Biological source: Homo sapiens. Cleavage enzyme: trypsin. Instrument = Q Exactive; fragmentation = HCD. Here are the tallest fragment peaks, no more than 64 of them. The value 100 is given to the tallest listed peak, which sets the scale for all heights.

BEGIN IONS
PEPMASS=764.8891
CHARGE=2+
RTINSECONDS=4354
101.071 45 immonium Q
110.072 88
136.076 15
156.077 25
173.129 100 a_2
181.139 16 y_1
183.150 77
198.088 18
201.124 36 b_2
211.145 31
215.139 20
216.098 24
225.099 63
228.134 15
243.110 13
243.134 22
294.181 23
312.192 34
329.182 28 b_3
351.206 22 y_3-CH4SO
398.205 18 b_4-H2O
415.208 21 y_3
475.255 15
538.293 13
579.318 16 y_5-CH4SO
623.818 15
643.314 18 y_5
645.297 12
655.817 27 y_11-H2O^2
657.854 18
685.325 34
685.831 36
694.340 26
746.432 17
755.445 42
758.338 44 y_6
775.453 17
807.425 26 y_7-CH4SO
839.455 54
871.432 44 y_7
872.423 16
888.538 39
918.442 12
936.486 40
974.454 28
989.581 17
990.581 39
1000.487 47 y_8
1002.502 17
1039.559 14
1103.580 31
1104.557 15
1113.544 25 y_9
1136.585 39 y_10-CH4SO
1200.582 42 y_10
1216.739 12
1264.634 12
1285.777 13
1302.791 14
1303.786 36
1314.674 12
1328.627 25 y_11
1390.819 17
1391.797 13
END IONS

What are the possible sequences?
TVQSLEIDLDSM(ox)R(+6), 0.99

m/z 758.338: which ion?
The m/z 758.338 peak is y_6, meaning the last 6 residues (DLDSMR), charge 1+.